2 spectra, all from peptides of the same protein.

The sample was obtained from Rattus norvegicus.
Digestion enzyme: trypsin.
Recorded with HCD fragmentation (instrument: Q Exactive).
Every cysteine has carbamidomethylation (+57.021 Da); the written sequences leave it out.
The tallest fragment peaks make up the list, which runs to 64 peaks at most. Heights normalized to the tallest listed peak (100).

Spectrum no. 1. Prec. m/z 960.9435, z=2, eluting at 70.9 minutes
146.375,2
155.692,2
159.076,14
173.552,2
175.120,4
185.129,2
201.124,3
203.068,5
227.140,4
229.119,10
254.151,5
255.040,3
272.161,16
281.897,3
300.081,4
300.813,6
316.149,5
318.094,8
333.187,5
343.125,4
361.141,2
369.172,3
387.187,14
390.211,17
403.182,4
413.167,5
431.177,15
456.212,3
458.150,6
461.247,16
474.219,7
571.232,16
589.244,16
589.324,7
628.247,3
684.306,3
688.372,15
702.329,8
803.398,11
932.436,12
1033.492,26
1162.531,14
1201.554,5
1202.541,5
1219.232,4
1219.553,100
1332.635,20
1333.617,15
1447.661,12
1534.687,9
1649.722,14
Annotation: 175.120 [y1 +R] | 333.187 [y3 +GT] | 390.211 [y4 +G] | 461.247 [y5 +A] | 688.372 [y7 +VQ] | 803.398 [y8 +D] | 932.436 [y9 +E] | 1033.492 [y10 +T] | 1162.531 [y11 +E] | 1219.553 [y12 +G] | 1332.635 [y13 +I] | 1447.661 [y14 +D] | 1534.687 [y15 +S] | 1649.722 [y16 +D] | 159.076 [b2 +SA] | 272.161 [b3 +I] | 387.187 [b4 +D] | 474.219 [b5 +S] | 589.244 [b6 +D] | 702.329 [b7 +I] | 1201.554 [y12-18] | 254.151 [b3-18] | 369.172 [b4-18] | 456.212 [b5-18] | 571.232 [b6-18] | 185.129 [int AI] | 201.124 [int ID-28] | 203.068 [int DS] | 229.119 [int ID] | 300.081 [int DSD-18] | 316.149 [int IDS] | 318.094 [int DSD] | 431.177 [int IDSD]
Top candidate: SAIDSDIGETEDVQAGGTR [99%]

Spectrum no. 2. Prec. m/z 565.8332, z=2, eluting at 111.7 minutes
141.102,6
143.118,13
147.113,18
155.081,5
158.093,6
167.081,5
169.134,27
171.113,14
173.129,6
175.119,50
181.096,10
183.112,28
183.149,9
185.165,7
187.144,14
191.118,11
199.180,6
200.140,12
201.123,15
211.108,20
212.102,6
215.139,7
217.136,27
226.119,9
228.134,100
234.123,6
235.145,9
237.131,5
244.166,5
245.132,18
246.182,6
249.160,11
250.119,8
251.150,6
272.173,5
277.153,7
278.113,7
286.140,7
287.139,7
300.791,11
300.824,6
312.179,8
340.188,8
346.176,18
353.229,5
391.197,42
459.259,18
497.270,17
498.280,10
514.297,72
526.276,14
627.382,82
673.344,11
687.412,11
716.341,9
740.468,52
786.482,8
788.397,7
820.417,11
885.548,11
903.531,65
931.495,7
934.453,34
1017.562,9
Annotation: 175.119 [y1 +R] | 514.297 [y4 +PLE] | 627.382 [y5 +L] | 740.468 [y6 +I] | 903.531 [y7 +Y] | 1017.562 [y8 +N] | 228.134 [b2 +LN] | 391.197 [b3 +Y] | 158.093 [y1-17] | 497.270 [y4-17] | 211.108 [b2-17] | 200.140 [a2] | 249.160 [int YI-28] | 250.119 [int NY-28] | 277.153 [int YI] | 278.113 [int NY] | 340.188 [int PLE]
Top candidate: LNYILPLER [99%]

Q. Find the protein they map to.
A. ATP-binding cassette, subfamily A (ABC1), member 8a (Abca8a, D3ZCF8).